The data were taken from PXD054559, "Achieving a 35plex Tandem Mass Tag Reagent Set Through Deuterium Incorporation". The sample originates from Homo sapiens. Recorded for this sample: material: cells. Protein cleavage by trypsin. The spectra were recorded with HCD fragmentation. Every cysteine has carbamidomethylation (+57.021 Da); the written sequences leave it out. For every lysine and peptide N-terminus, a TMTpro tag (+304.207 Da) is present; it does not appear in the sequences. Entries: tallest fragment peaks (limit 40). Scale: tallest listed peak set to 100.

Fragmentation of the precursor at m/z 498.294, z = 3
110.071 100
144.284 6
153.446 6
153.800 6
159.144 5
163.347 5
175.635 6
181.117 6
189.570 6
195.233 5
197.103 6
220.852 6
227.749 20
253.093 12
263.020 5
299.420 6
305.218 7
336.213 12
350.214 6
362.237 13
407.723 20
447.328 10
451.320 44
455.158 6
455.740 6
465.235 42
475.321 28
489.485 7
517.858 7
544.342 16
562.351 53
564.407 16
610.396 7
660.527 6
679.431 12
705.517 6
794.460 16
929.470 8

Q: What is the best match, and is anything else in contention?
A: HTRDDLK, probability 85%

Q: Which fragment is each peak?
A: 451.32 y1, 564.41 y2, 679.43 y3, 794.46 y4, 350.21 b3++, 407.72 b4++, 929.47 b5, 465.24 b5++, 110.07 H immonium

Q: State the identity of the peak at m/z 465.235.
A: The signal at m/z 465.235 is annotated b5++: the first 5 residues (HTRDD), charge 2+.